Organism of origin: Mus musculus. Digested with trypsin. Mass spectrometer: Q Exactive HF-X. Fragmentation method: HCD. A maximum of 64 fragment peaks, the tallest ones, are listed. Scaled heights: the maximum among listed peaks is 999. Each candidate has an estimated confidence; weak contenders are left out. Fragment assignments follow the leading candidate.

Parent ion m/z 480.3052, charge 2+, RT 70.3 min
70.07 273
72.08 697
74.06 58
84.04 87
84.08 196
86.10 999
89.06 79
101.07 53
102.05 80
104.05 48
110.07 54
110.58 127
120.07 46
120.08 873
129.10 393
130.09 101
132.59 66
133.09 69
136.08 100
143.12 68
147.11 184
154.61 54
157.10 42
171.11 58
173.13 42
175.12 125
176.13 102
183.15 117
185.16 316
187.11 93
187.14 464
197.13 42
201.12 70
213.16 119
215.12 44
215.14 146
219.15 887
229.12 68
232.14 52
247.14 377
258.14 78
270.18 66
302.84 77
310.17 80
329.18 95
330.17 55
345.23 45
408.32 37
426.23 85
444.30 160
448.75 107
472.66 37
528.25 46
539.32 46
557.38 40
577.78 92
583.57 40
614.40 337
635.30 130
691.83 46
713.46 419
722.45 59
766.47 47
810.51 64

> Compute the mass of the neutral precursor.
It comes to 958.596 Da, via (m/z − 1.00728) × 2.

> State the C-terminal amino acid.
R, arginine.

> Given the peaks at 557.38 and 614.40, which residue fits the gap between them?
Observed difference: 57.02. Matching residue: glycine (G). Residue mass: 57.02.

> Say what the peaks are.
72.08	imm(V)
86.10	imm(L/I)
120.08	imm(F)
129.10	int(VG-CO)
143.12	int(GI-CO)
157.10	int(VG)
171.11	int(GI)
175.12	y1
185.16	int(IV-CO)
213.16	int(IV)
215.12	y2-NH3
219.15	a2
232.14	y2
247.14	b2
270.18	int(VGI)
345.23	y3
444.30	y4
557.38	y5
614.40	y6
713.46	y7

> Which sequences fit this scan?
1. FVVGIVIGR (near certain)